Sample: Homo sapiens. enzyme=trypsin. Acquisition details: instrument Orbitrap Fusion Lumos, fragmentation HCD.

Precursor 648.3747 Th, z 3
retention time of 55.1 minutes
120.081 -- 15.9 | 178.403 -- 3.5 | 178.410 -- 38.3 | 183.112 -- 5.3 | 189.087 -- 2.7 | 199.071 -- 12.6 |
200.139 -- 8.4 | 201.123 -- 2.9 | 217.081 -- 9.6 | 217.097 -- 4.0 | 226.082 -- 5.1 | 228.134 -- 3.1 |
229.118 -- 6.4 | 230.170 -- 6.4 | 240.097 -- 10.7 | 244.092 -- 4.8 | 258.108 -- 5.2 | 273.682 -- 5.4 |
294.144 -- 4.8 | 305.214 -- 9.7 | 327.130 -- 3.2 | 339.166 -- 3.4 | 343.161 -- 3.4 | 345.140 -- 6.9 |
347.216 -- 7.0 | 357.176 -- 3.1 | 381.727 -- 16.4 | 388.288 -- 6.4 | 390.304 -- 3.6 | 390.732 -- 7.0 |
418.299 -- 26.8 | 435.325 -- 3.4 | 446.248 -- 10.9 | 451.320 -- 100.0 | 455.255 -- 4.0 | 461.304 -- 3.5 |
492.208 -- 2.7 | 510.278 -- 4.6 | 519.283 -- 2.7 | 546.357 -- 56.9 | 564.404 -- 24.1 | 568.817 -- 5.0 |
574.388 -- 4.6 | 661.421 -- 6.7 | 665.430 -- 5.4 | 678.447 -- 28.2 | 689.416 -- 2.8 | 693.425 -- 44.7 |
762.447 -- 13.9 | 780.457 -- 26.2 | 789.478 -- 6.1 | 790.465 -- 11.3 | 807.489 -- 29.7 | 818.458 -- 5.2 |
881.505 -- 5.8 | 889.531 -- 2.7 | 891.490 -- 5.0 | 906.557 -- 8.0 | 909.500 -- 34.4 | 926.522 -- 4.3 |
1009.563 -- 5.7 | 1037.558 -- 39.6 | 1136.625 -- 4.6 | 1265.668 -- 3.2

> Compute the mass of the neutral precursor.
Computed: 1942.102 Da. Method: (m/z − 1.00728) × 3.

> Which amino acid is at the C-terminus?
K, lysine.

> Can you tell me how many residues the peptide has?
It contains 11 residues.

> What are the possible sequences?
(tmtpro)-LQFSEQVENIK(tmtpro), very strong

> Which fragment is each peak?
451.320 (y1) | 564.404 (y2) | 678.447 (y3) | 807.489 (y4) | 906.557 (y5) | 418.299 (b1) | 546.357 (b2) | 693.425 (b3) | 780.457 (b4) | 909.500 (b5) | 1037.558 (b6) | 1136.625 (b7) | 1265.668 (b8) | 661.421 (y3-NH3) | 789.478 (y4-H2O) | 790.465 (y4-NH3) | 889.531 (y5-NH3) | 762.447 (b4-H2O) | 891.490 (b5-H2O) | 390.304 (a1) | 665.430 (a3) | 881.505 (a5) | 1009.563 (a6) | 189.087 (internal SE-CO) | 199.071 (internal SE-H2O) | 200.139 (internal QV-CO) | 201.123 (internal VE-CO) | 217.081 (internal SE) | 226.082 (internal EN-H2O) | 228.134 (internal QV) | 229.118 (internal VE) | 240.097 (internal EQ-H2O) | 244.092 (internal EN) | 258.108 (internal EQ) | 327.130 (internal SEQ-H2O) | 339.166 (internal EQV-H2O) | 343.161 (internal VEN) | 345.140 (internal SEQ) | 357.176 (internal EQV) | 492.208 (internal QFSE) | 120.081 (immonium F) | 305.214 (tag ion)